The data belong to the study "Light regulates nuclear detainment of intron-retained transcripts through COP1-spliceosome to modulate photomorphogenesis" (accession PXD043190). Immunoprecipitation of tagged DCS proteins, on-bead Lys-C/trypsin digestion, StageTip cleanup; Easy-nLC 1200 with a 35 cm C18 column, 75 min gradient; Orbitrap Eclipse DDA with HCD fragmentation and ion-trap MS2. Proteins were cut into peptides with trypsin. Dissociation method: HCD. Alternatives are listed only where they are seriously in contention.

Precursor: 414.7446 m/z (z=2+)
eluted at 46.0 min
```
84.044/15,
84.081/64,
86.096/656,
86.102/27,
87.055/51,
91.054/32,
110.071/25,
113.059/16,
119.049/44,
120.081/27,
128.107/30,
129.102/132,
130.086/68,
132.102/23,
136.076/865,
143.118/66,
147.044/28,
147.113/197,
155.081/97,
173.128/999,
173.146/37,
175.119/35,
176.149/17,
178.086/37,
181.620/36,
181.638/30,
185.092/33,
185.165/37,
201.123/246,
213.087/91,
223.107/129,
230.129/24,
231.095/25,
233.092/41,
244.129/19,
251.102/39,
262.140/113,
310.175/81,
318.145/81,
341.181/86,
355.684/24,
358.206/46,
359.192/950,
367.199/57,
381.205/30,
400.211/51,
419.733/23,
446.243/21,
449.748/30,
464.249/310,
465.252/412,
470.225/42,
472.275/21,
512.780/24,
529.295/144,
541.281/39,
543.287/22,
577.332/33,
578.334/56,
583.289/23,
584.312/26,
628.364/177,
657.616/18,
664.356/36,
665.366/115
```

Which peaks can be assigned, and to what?
| m/z | ion |
|---|---|
| 84.081 | imm K-NH3 |
| 86.096 | imm L/I |
| 129.102 | y1-H2O+ |
| 130.086 | y1-NH3+ |
| 147.113 | y1+ |
| 173.128 | a2+ |
| 185.092 | int(PD-CO) |
| 201.123 | b2+ |
| 213.087 | int(PD) |
| 244.129 | y2-H2O+ |
| 262.140 | y2+ |
| 341.181 | y3-H2O+ |
| 359.192 | y3+ |
| 472.275 | y4+ |
| 529.295 | y5+ |
| 628.364 | y6+ |
| 664.356 | b7-H2O+ |

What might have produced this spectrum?
  SLVGIPDK - 0.99

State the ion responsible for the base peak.
The signal at m/z 173.128 corresponds to a2+, namely the first 2 residues (SL), charge 1+, minus CO.

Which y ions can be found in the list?
y1, y2, y3, y4, y5 and y6.

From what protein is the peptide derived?
65-kDa microtubule-associated protein 1 (MAP65-1, Q9FLP0), residues 88 to 95 (shared; other genes: 1).